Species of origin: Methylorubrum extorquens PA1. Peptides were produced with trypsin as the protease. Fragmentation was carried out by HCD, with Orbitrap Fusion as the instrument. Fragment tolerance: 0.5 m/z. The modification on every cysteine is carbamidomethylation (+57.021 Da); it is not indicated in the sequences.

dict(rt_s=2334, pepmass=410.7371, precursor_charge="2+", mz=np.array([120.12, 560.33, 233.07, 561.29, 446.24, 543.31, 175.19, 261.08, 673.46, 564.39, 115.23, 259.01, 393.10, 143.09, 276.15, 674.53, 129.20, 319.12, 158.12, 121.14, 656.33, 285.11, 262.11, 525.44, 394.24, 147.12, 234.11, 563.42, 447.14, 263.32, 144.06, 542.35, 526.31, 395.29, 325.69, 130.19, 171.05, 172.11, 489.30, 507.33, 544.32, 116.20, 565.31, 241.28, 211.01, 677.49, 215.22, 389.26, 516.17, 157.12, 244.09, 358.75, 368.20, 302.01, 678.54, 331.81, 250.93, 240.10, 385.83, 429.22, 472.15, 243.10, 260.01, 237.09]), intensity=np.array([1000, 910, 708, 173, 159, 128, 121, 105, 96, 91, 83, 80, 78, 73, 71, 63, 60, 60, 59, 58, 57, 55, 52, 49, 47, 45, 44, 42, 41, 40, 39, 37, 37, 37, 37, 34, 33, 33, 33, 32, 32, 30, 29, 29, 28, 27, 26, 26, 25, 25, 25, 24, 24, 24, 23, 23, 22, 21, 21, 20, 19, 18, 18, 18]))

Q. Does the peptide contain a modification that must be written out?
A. No, none to report.

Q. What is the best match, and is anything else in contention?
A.
1) FLNGITR (confidence 0.99)

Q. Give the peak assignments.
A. 560.33 = y(5); 233.07 = a(2); 561.29 = y(5) 13C; 446.24 = y(4); 543.31 = y(5)-NH3; 175.19 = y(1); 261.08 = b(2); 673.46 = y(6); 276.15 = y(2); 158.12 = y(1)-NH3; 656.33 = y(6)-NH3; 447.14 = y(4) 13C; 542.35 = y(5)-H2O; 544.32 = y(5)-NH3 13C; 389.26 = y(3); 157.12 = y(1)-H2O; 429.22 = y(4)-NH3; 243.10 = b(2)-H2O

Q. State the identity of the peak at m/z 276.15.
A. The peak at m/z 276.15 is y(2): the last 2 residues (TR), charge 1+.

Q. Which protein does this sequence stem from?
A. Branched-chain-amino-acid aminotransferase (ilvE, A0A1P8QTZ3), residues 215 to 221.

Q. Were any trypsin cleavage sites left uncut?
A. None present.

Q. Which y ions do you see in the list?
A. y1, y2, y3, y4, y5 and y6.